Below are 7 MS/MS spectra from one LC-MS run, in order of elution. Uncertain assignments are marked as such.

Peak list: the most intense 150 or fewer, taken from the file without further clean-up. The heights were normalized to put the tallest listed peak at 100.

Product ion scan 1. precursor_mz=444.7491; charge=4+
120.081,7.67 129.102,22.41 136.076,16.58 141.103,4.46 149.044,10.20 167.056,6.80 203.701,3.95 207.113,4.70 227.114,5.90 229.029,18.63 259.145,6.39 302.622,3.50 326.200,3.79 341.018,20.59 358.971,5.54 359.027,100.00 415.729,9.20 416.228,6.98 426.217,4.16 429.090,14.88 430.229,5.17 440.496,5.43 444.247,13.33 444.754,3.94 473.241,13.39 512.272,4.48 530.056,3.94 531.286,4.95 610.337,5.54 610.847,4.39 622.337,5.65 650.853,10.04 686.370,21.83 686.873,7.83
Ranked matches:
* KLYAGLK[Carbamidomethyl]DLAEERRG | 70%
Assignments: 686.37 (y(12)^2+); 136.08 (immonium Y); 473.24 (y(8)^2+); 650.85 (y(11)^2+); 415.73 (y(7)^2+); 686.87 (y(12)^2+ 13C); 416.23 (y(7)^2+ 13C); 259.15 (y(4)^2+); 622.34 (y(10)^2+); 440.50 (precursor-17^4+); 512.27 (y(13)^3+)

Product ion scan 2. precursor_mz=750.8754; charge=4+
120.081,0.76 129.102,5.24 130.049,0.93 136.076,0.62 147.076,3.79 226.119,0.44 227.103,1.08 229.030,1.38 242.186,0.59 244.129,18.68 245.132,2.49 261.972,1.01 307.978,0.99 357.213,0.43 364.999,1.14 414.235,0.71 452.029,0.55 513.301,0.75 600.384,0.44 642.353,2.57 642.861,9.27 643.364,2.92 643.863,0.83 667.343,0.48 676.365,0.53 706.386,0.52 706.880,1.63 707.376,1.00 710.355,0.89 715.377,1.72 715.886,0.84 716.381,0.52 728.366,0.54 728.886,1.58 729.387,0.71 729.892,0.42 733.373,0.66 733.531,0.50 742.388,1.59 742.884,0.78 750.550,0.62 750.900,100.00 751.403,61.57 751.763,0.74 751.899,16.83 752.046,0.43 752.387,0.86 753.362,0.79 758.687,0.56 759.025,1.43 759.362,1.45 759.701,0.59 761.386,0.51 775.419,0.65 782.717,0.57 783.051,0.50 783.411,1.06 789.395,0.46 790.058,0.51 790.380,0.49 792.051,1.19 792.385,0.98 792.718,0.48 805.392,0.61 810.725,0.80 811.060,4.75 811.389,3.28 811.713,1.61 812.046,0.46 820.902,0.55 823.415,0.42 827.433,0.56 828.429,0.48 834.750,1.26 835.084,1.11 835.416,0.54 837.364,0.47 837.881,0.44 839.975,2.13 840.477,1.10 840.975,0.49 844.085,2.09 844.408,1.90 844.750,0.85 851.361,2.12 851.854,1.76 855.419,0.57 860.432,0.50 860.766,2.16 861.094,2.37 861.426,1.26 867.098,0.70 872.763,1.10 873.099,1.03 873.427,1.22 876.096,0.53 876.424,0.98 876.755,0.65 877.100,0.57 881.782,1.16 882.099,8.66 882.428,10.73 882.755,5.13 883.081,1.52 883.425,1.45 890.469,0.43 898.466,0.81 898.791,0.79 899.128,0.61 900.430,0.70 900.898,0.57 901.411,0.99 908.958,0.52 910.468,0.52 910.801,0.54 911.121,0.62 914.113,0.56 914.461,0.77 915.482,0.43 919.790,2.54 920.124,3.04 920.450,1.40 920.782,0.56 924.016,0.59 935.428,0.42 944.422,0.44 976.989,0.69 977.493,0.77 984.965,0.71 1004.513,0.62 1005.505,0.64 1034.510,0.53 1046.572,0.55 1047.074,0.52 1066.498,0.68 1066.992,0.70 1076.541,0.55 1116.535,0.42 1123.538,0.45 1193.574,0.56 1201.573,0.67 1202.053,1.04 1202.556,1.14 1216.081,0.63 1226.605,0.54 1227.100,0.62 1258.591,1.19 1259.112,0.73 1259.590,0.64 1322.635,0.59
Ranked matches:
* KLGDVYVN[Deamidated]DAFGTAHRAHSSM[Oxidation]VGVNLPQ | 50%
* KLGDVYVNDAFGTAHRAHSSM[Oxidation]VGVNLPQ isolated at M+1 | 35%
Taxon: Homo sapiens
Assignments (best match): 244.13 (y(2)); 882.43 (b(25)^3+ 13C); 882.10 (b(25)^3+); 882.76 (b(25)^3+ 13C2); 811.06 (b(23)^3+); 147.08 (y(1)); 811.39 (b(23)^3+ 13C); 920.12 (b(26)^3+ 13C); 919.79 (b(26)^3+); 245.13 (y(2) 13C); 844.09 (b(24)^3+); 759.36 (b(21)^3+ 13C); 759.03 (b(21)^3+); 792.05 (b(22)^3+); 227.10 (y(2)-17); 901.41 (y(25)^3+); 792.39 (b(22)^3+ 13C); 130.05 (y(1)-17); 977.49 (a(9)); 120.08 (immonium F); 513.30 (b(5)); 414.24 (b(4)); 900.43 (b(17)-17^2+); 1005.51 (b(9)); 1216.08 (b(23)^2+); 136.08 (immonium Y); 759.70 (b(21)^3+ 13C2); 1322.64 (b(25)^2+); 242.19 (b(2)); 1076.54 (b(10)); 676.37 (b(6)); 908.96 (b(17)^2+); 792.72 (b(22)^3+ 13C2); 226.12 (y(2)-18); 890.47 (b(8)); 357.21 (y(3))

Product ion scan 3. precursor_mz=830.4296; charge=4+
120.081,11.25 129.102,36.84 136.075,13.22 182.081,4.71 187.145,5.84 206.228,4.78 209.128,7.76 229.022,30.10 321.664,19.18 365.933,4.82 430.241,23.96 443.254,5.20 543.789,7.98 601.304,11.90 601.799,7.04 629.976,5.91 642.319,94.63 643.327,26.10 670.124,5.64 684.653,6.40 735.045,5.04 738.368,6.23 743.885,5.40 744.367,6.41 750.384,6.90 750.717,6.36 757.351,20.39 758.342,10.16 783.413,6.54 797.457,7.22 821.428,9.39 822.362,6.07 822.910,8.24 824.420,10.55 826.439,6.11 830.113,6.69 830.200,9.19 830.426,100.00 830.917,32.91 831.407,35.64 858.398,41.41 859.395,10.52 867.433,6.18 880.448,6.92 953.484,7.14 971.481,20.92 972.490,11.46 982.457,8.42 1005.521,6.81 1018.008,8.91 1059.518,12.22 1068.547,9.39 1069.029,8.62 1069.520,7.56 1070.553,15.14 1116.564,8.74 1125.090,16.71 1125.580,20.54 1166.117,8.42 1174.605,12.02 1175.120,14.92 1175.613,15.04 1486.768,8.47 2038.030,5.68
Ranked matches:
* KNRPTSISW[Oxidation]DGLDSGKLYTLVLTDPDAPSR | 35%
Assignments: 830.43 (precursor^4+); 642.32 (y(6)); 858.40 (y(8)); 643.33 (y(6) 13C); 430.24 (y(4)); 971.48 (y(9)); 757.35 (y(7)); 321.66 (y(6)^2+); 1125.09 (b(20)^2+); 1070.55 (y(10)); 136.08 (immonium Y); 1059.52 (b(19)-18^2+); 1174.61 (b(21)^2+); 601.30 (b(10)^2+); 972.49 (y(9) 13C); 859.40 (y(8) 13C); 1068.55 (b(19)^2+); 1018.01 (b(18)^2+); 1116.56 (b(20)-17^2+); 1166.12 (b(21)-17^2+); 543.79 (b(9)^2+); 797.46 (b(7)); 953.48 (y(9)-18); 750.38 (b(20)^3+); 783.41 (b(21)^3+); 750.72 (b(20)^3+ 13C)

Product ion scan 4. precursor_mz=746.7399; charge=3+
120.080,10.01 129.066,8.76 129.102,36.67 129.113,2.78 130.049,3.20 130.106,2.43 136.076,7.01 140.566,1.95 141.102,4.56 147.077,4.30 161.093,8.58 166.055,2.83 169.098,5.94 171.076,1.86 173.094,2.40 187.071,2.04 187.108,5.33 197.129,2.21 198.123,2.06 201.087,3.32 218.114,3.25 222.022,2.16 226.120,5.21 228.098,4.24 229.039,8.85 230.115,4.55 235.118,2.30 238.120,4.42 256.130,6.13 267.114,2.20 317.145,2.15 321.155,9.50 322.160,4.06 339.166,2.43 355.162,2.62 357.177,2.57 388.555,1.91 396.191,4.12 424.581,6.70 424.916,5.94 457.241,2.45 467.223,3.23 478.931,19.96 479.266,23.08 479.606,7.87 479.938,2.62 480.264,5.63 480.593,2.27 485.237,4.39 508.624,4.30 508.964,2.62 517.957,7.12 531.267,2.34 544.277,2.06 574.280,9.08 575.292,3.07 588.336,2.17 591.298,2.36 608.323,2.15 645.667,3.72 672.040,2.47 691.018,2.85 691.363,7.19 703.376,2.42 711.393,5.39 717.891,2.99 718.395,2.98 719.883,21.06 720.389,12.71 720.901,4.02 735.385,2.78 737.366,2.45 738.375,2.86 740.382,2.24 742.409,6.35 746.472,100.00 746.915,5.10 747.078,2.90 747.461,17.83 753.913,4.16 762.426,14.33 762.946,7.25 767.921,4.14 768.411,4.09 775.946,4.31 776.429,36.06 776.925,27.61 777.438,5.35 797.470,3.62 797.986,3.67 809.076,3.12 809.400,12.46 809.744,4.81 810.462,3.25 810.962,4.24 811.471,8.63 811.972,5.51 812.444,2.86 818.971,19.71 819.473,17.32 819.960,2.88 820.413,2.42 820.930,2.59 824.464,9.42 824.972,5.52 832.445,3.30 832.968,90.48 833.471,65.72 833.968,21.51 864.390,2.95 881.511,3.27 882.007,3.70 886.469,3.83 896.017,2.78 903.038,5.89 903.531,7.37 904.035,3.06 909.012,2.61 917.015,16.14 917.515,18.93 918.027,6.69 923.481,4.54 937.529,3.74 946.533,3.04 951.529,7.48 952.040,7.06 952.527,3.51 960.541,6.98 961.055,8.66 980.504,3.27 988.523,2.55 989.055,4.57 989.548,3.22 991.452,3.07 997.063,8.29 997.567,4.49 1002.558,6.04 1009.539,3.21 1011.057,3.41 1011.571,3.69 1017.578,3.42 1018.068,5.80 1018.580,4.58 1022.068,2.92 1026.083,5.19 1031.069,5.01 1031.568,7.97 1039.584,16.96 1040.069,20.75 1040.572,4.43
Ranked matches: not identified

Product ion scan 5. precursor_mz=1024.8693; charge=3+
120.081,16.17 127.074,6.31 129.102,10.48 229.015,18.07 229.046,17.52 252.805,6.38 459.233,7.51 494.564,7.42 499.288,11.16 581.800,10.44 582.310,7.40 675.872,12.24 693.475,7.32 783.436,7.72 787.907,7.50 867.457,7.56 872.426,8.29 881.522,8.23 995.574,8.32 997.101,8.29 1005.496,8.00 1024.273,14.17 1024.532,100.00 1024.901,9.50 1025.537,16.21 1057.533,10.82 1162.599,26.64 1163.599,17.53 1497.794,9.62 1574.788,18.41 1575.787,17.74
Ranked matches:
* KLAADPSVVNLGQGFPDISPPTYVKEELS isolated at M+1 | 60%
Assignments: 1024.53 (precursor^3+); 1162.60 (y(10)); 1574.79 (y(14)); 1575.79 (y(14) 13C); 1163.60 (y(10) 13C); 120.08 (immonium F); 675.87 (b(14)^2+); 499.29 (b(5)); 581.80 (y(10)^2+); 1497.79 (b(15)); 881.52 (b(9)); 867.46 (y(7)); 787.91 (y(14)^2+)

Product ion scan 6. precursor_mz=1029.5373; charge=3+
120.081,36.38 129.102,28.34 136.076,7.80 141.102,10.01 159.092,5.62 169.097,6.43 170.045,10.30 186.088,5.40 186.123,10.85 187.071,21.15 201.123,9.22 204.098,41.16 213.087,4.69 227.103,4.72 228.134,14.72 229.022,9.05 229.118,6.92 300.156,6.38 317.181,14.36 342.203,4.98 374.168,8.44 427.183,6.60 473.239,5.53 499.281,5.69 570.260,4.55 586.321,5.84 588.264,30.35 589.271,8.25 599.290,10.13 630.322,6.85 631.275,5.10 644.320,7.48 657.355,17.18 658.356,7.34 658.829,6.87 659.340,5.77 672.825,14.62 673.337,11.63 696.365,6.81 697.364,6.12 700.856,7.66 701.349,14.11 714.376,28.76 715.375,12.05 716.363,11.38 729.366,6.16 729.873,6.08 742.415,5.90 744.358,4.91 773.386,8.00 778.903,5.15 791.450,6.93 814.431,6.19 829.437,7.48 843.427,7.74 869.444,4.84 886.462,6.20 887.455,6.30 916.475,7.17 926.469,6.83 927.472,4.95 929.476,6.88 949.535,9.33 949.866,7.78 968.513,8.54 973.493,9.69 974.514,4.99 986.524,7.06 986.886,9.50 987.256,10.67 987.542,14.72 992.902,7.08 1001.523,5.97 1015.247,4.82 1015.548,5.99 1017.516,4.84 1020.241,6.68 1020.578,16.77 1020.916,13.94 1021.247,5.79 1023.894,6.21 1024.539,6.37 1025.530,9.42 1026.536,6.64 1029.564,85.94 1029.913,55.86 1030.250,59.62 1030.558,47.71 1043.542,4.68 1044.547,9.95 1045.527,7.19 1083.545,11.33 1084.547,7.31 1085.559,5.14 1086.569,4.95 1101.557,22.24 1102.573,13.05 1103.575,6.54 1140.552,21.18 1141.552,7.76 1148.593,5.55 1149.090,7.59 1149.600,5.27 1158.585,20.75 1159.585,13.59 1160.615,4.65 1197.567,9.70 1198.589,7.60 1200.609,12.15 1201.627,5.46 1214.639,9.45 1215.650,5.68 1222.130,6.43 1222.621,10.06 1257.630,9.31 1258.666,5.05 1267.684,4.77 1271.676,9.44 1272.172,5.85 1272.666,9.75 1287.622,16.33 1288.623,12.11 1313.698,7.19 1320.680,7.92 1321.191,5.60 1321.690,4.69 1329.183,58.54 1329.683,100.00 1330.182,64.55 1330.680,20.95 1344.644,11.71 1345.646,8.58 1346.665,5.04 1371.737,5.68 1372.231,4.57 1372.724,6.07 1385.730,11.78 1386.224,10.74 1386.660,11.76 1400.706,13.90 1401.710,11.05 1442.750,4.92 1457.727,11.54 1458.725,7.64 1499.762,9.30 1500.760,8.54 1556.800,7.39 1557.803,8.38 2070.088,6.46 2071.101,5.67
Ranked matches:
* KE[Carbamidomethyl]LASQPDVDGFLVGGASLKPEFVDIINA | 30%
* K[Carbamidomethyl]ELASQPDVDGFLVGGASLKPEFVDIINA | 25%
* [Carbamidomethyl]-KELASQPDVDGFLVGGASLKPEFVDIINA | 20%
Assignments (best match): 1329.68 (b(25)^2+ 13C); 1330.18 (b(25)^2+ 13C2); 1329.18 (b(25)^2+); 204.10 (y(2)); 120.08 (immonium F); 588.26 (internal-PEFVD); 714.38 (b(6)); 1140.55 (b(10)); 187.07 (y(2)-17); 1330.68 (b(25)^2+ 13C3); 672.83 (b(12)^2+); 317.18 (y(3)); 701.35 (internal-PEFVDI); 715.38 (b(6) 13C); 1385.73 (b(26)^2+); 1344.64 (b(12)); 1457.73 (b(13)); 1386.22 (b(26)^2+ 13C); 599.29 (b(11)^2+); 1222.62 (b(23)^2+ 13C); 1272.67 (b(24)^2+ 13C2); 1197.57 (b(11)); 1271.68 (b(24)^2+); 1025.53 (b(9)); 1345.65 (b(12) 13C); 1557.80 (b(14) 13C); 589.27 (internal-PEFVD 13C); 1320.68 (b(25)-17^2+); 1141.55 (b(10) 13C); 1458.73 (b(13) 13C); 1149.09 (b(22)^2+ 13C); 1556.80 (b(14)); 926.47 (b(8)); 696.37 (b(6)-18); 1026.54 (b(9) 13C); 427.18 (internal-PDVD); 2070.09 (b(20)); 1222.13 (b(23)^2+); 300.16 (y(3)-17); 729.37 (b(13)^2+); 697.36 (b(6)-18 13C); 729.87 (b(13)^2+ 13C); 1272.17 (b(24)^2+ 13C); 586.32 (b(5)); 499.28 (b(4)); 2071.10 (b(20) 13C); 1321.19 (b(25)-17^2+ 13C); 1148.59 (b(22)^2+); 473.24 (internal-PEFV); 186.09 (y(2)-18); 1149.60 (b(22)^2+ 13C2); 778.90 (b(14)^2+); 631.28 (internal-PDVDGF); 342.20 (internal-DII); 927.47 (b(8) 13C); 1017.52 (y(9)); 1321.69 (b(25)-17^2+ 13C2)

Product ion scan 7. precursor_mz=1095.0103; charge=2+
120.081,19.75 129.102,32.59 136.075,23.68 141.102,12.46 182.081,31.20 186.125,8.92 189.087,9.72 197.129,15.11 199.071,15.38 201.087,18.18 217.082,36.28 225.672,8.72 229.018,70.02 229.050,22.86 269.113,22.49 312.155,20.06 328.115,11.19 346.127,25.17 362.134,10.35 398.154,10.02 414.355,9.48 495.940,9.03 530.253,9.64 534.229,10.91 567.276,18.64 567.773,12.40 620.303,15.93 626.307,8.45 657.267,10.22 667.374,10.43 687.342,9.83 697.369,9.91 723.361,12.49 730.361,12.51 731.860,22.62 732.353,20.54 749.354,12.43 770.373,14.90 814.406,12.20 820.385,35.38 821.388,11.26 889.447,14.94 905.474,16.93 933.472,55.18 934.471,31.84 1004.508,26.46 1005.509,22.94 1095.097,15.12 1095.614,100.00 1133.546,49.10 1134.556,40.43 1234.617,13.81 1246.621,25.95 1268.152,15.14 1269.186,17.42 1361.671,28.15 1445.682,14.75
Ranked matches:
* KTAFD[Carbamidomethyl]EAIAELDTLSEESY | 40%
* [Carbamidomethyl]-KTAFDEAIAELDTLSEESY | 25%
* K[Carbamidomethyl]TAFDEAIAELDTLSEESY | 10%
Assignments (best match): 933.47 (b(8)); 1133.55 (b(10)); 1134.56 (b(10) 13C); 217.08 (internal-DT); 820.39 (b(7)); 934.47 (b(8) 13C); 182.08 (y(1)); 1361.67 (b(12)); 1004.51 (b(9)); 1246.62 (b(11)); 346.13 (internal-SEE); 136.08 (immonium Y); 1005.51 (b(9) 13C); 731.86 (b(13)^2+); 269.11 (y(2)); 120.08 (immonium F); 567.28 (b(10)^2+); 201.09 (internal-EA); 905.47 (a(8)); 620.30 (b(5)); 199.07 (internal-DT-18); 1445.68 (b(13)-17); 749.35 (b(6)); 567.77 (b(10)^2+ 13C); 821.39 (b(7) 13C); 328.12 (internal-SEE-18); 398.15 (y(3)); 189.09 (internal-DT-28)

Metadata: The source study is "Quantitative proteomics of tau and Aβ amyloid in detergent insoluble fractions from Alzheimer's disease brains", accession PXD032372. Species: Homo sapiens. The sample: material: frontal cortex; clinical group: Alzheimer's disease. The proteins underwent Lys-N digestion. Fragmentation was carried out by HCD, with Orbitrap Eclipse as the instrument.